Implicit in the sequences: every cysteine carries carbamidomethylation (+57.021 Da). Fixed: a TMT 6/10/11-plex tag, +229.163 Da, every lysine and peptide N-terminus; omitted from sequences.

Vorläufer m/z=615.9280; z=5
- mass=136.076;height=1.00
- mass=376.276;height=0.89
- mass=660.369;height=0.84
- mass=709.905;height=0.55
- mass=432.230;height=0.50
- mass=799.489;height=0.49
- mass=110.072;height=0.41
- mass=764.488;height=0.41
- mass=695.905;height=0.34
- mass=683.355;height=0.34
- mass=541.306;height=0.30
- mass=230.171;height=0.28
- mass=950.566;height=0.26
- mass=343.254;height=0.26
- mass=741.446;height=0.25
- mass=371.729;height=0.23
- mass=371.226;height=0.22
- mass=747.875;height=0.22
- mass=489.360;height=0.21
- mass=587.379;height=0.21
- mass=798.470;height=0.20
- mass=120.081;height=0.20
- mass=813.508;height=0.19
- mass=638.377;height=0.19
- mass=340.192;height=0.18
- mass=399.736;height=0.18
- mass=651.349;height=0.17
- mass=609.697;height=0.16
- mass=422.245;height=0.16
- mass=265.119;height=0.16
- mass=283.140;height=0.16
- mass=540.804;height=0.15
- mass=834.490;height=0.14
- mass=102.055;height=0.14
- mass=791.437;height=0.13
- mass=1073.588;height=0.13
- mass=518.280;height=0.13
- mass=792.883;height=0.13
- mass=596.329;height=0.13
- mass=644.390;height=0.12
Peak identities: imm E (102.055) | imm H (110.072) | imm F (120.081) | imm Y (136.076) | cleaved tag (230.171) | b1 (343.254) | y1 (376.276) | y2 (489.360) | y6^2+ (518.280) | b12^2+ (660.369) | y9^2+ (683.355) | b13^2+ (709.905) | y10^2+ (747.875) | b14^2+ (791.437) | b6 (813.508) | y5-CH4SO (834.490) | b7 (950.566)
Rank 1: LVSGVQHPGSAGVYETTQHFM[+15.9949]DIK
How sure: probable, 90%
Molecular formula: C131[13C]8H217N33[15N]2O41S; Calculated mass: 3074.5901 Da; Share of listed intensity explained: 54%; Bonds covered: 10 of 23; From protein: Protein ERGIC-53 (Lman1, Q62902); Protein's organism: Rattus norvegicus; Observed mass: 3074.604 Da; Stretches of unproven order: V2-Q6, P8-G12, T16-Q18, H19-D22
Likely also present: IPPLNPGQGPGPNK, 3+, precursor 615.37. Ions: y4 (644.390) | y5 (741.446) | b5 (764.488) | y6 (798.470)

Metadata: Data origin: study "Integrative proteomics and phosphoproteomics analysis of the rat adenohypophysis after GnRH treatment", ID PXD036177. organism=Rattus norvegicus. The sample: material: adenohypophysis; multiplexed conditions: negative control and GnRH (gonadorelin) treated. The digesting enzyme was trypsin. Acquisition details: instrument Q Exactive HF, fragmentation HCD.